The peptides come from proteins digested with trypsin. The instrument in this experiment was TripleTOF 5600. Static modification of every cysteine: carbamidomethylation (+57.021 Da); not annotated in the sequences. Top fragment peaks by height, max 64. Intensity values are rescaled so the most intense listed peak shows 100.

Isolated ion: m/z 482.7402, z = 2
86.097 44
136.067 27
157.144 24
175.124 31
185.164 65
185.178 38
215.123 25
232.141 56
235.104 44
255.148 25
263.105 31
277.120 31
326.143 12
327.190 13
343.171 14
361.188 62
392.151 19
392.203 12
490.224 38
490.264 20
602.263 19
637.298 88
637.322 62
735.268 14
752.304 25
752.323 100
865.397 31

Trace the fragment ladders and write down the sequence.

Precursor: m/z 482.7402; charge: 2+; neutral mass: 963.466 Da.

y series (read from the C-terminus; start 19.018, water plus a proton):
y2 232.141: +213.123 = a gap consistent with G + R, or N + V
y3 361.188: +129.047 = E
y4 490.224: +129.036 = E
y5 637.298: +147.074 = F
y6 752.323: +115.025 = D
y7 865.397: +113.074 = L/I
Last y ion to MH+: 99.08 = V

Putting the steps together: VLDFEE<213.123>. This is not a full sequence. L is written for L/I.

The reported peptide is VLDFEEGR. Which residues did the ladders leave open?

213.123 Da is GR, whose residues add up to 213.123.
The whole peptide comes to 963.466 Da, against 963.466 measured.

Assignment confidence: near certain
Marked peaks:
- 86.097: imm L/I
- 185.164: a2+
- 232.141: y2+
- 263.105: internal DF
- 277.120: internal FE
- 343.171: y3-H2O+
- 361.188: y3+
- 490.224: y4+
- 637.298: y5+
- 752.323: y6+
- 865.397: y7+